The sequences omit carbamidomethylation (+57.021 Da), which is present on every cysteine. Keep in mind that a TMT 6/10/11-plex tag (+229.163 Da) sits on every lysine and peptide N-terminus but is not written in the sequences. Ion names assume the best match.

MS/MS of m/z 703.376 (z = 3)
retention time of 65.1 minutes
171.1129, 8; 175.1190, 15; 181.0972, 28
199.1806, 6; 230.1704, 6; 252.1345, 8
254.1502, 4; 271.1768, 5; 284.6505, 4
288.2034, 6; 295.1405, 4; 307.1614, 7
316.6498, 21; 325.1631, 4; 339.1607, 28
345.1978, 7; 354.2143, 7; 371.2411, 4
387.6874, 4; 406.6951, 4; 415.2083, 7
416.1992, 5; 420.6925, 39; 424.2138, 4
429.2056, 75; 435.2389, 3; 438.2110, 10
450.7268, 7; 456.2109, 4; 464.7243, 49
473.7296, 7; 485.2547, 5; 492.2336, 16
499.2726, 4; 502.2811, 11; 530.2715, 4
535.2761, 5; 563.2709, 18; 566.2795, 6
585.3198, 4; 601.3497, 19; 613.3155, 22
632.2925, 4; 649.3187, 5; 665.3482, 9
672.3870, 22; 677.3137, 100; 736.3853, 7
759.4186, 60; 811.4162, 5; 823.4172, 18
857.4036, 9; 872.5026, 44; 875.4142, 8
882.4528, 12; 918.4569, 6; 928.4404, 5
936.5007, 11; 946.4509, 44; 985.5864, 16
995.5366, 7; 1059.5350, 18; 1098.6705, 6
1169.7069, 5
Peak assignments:
175.1190 → y1
288.2034 → y2
435.2389 → y3
566.2795 → y4
665.3482 → y5
736.3853 → y6
823.4172 → y7
936.5007 → y8
345.1978 → b1
492.2336 → b2
563.2709 → b3
677.3137 → b4
875.4142 → b6
946.4509 → b7
1059.5350 → b8
271.1768 → y2-NH3
371.2411 → y3-CH4SO
502.2811 → y4-CH4SO
601.3497 → y5-CH4SO
672.3870 → y6-CH4SO
759.4186 → y7-CH4SO
872.5026 → y8-CH4SO
985.5864 → y9-CH4SO
1098.6705 → y10-CH4SO
1169.7069 → y11-CH4SO
499.2726 → b3-CH4SO
613.3155 → b4-CH4SO
811.4162 → b6-CH4SO
857.4036 → b6-H2O
882.4528 → b7-CH4SO
928.4404 → b7-H2O
995.5366 → b8-CH4SO
535.2761 → a3
649.3187 → a4
918.4569 → a7
230.1704 → intact tag
Peptide candidates:
#1 DM(ox)ANPTALLLSAVMM(ox)LR, probability 90%
#2 DM(ox)ANPTALLLSAVM(ox)MLR, probability 5%
Localization is not certain.
Mods: oxidation on M2 and oxidation on M15
Share of listed intensity explained: 61%
Cleavages seen: 15 of 16
Source protein: Isocitrate dehydrogenase [NAD] subunit alpha, mitochondrial (Idh3a, Q99NA5)
Protein positions: 300-316
Species: Rattus norvegicus
Residues the ladder does not order: P5-T6

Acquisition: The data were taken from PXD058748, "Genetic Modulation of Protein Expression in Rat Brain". The origin of the sample is Rattus norvegicus. Recorded for this sample: material: whole brain. For digestion, trypsin was used. Acquired on Orbitrap Fusion with HCD.